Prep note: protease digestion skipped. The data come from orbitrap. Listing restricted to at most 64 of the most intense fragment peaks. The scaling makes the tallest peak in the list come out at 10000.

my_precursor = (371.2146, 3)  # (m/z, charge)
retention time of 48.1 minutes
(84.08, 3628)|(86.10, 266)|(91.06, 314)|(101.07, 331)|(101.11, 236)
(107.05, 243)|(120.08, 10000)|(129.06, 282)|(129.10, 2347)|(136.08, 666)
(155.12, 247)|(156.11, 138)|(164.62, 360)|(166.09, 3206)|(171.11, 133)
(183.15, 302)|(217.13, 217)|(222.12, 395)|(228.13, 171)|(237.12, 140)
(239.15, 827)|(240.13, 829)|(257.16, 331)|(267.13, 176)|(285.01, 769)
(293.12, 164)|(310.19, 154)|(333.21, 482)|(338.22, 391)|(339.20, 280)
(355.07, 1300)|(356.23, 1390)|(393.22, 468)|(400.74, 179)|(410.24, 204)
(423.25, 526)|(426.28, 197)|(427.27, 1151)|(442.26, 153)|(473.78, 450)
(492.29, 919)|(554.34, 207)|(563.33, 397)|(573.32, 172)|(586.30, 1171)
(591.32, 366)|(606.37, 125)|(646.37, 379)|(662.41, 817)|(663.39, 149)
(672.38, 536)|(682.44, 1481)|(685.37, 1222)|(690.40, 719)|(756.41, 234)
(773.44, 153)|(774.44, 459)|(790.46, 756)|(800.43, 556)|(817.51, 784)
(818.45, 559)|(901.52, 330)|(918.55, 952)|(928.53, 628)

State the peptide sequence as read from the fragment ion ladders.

The precursor at m/z 371.2146, charge 3+, has a neutral mass of 1110.622 Da.

Series: y; read from: C-terminus; start: water plus a proton (19.018):
y1 166.09: +147.07 = F
y2 267.13: +101.04 = T
y4 586.30: +319.17 = a gap, perhaps R + Y
y5 685.37: +99.07 = V
y6 756.41: +71.04 = A
Final y -> MH+: 355.22 = a stretch of undetermined residues

Reading from the N-terminal end, the b series starts at a proton (1.007):
b2 257.16: +256.15 = a gap, perhaps K + Q
b3 356.23: +99.07 = V
b4 427.27: +71.04 = A
b6 682.44: +255.17 = a gap, perhaps R + V
Last b -> MH+ - H2O (whole peptide): 411.18 = a stretch of undetermined residues

Given the precursor mass, the b ion at 682.44 and the y ion at 586.30 break bonds that are 156.10 apart: R
Given the precursor mass, the b ion at 682.44 and the y ion at 267.13 break bonds that are 163.07 apart: Y

Sequence with mass gaps: [256.15 Da]VAVRYTF.

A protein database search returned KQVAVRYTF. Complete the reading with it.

256.15: KQ, 256.154 by calculation
Peptide mass: 1110.619 Da (calculated).

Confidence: almost certain
Identified fragments:
84.08: immonium K-NH3
101.07: immonium Q
101.11: a1
120.08: immonium F
136.08: immonium Y
166.09: y1
171.11: int. VA
228.13: int. QV
239.15: b2-H2O
240.13: b2-NH3
257.16: b2
267.13: y2
333.21: b6-NH3²⁺
338.22: b3-H2O
339.20: b3-NH3
356.23: b3
410.24: b4-NH3
423.25: b7²⁺
426.28: int. VAVR
427.27: b4
473.78: b8²⁺
586.30: y4
682.44: b6
685.37: y5
756.41: y6
928.53: b8-H2O